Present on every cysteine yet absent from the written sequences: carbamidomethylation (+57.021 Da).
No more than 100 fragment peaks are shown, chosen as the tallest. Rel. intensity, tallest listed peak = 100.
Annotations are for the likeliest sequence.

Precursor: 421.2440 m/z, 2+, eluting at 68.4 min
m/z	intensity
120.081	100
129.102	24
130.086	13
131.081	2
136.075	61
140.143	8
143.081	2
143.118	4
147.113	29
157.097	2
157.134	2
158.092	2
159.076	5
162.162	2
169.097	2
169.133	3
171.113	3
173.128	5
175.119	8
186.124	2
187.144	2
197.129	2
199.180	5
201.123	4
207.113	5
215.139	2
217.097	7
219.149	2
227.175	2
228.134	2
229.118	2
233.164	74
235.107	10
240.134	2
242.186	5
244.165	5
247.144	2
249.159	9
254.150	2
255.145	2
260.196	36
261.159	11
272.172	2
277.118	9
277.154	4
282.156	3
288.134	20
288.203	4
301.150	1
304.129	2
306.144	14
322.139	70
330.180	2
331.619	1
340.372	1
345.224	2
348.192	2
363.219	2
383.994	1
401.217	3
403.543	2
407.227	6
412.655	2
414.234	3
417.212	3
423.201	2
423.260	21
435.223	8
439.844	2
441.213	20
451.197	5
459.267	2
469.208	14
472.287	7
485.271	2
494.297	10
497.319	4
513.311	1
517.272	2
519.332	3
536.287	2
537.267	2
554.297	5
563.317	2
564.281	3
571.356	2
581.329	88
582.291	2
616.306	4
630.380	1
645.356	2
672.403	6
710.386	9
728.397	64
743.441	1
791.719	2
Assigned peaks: 147.113 is y1 | 260.196 is y2 | 423.260 is y3 | 494.297 is y4 | 581.329 is y5 | 728.397 is y6 | 261.159 is b2 | 348.192 is b3 | 582.291 is b5 | 129.102 is y1-H2O | 130.086 is y1-NH3 | 242.186 is y2-H2O | 563.317 is y5-H2O | 710.386 is y6-H2O | 330.180 is b3-H2O | 401.217 is b4-H2O | 564.281 is b5-H2O | 233.164 is a2 | 554.297 is a5 | 131.081 is internal SA-CO | 159.076 is internal SA | 207.113 is internal FS-CO | 217.097 is internal FS-H2O | 235.107 is internal FS | 249.159 is internal YI-CO | 277.154 is internal YI | 288.134 is internal FSA-H2O | 304.129 is internal SAY-H2O | 306.144 is internal FSA | 322.139 is internal SAY | 435.223 is internal SAYI | 469.208 is internal FSAY | 120.081 is imm(F) | 136.075 is imm(Y)
Likeliest peptide: IFSAYIK (99%)
Monoisotopic mass: 840.4745 Da; Cleavages seen: 6 of 6; Protein: Actin-related protein 2/3 complex subunit 1B (ARPC1B, O15143); Residues: 168-174; Stretches of unproven order: none

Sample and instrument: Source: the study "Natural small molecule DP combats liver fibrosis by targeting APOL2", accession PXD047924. Sample species: Homo sapiens. Sample conditions: strain: LX-2; material: hepatic stellate cells (live-cell labeling); comparison: 20 µM DP-PT probe versus 20 µM DP-PT probe plus 100 µM DP. The peptides result from digestion with trypsin. Instrument used: Q Exactive. Fragmentation used: HCD.